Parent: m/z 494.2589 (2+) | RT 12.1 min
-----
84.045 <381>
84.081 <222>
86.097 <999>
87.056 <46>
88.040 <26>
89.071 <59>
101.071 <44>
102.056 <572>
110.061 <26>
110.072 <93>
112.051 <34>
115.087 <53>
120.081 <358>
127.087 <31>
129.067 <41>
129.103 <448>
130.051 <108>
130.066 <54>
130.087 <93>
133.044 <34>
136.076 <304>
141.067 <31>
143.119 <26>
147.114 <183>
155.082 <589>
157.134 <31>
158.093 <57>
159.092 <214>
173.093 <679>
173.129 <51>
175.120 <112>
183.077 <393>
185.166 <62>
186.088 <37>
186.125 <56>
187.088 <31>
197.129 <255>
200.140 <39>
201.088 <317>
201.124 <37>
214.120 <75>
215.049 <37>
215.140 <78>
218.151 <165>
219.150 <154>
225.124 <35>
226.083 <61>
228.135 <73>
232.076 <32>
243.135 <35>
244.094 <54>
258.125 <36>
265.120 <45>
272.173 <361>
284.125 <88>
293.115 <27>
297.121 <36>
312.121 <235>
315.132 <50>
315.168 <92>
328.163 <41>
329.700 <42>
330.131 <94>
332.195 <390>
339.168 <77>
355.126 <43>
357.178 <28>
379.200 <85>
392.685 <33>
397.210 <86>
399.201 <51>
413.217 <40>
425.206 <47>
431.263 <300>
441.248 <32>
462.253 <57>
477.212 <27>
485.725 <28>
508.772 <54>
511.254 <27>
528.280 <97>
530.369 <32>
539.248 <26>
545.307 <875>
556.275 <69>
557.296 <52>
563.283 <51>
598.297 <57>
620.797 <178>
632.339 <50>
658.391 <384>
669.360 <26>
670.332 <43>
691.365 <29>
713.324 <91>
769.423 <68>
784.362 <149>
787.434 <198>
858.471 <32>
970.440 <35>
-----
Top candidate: EAEINVNAK
Reliability: almost certain
Precursor mass error: -0.0 ppm
Matched intensity: 62%
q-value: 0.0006
Observed mass: 986.503 Da
Order not fixed by the main ion series: none
Peak labels: E-H2O immonium 84.05, K-NH3 immonium 84.08, L/I immonium 86.10, N immonium 87.06, a1 102.06, y1-H2O 129.10, y1-NH3 130.09, y1 147.11, int. NA-CO 158.09, a2 173.09, b2-H2O 183.08, int. NA 186.09, int. NV-CO 186.13, y2-H2O 200.14, b2 201.09, y2-NH3 201.12, int. NV 214.12, int. EI-CO 215.14, y2 218.15, int. EI-H2O 225.12, int. IN 228.14, int. EI 243.14, b3-H2O 312.12, y3-NH3 315.17, int. NVN 328.16, y6(2+) 329.70, b3 330.13, y3 332.20, int. EIN-H2O 339.17, int. EIN 357.18, int. NVNA 399.20, b4-H2O 425.21, y4 431.26, int. INVN 441.25, y5-NH3 528.28, b5-H2O 539.25, y5 545.31, y6 658.39, y7-H2O 769.42, y7 787.43, y8 858.47

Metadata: Conditions of this sample: organism: mouse cecal microbiota; treatment: 100% U-13C glucose labelling; medium: deoxygenated M9 medium with 0.3 g/L sodium thioglycolate; setting: anaerobic incubation. Proteolysis: trypsin. Run on Orbitrap Fusion Lumos, fragmented with HCD.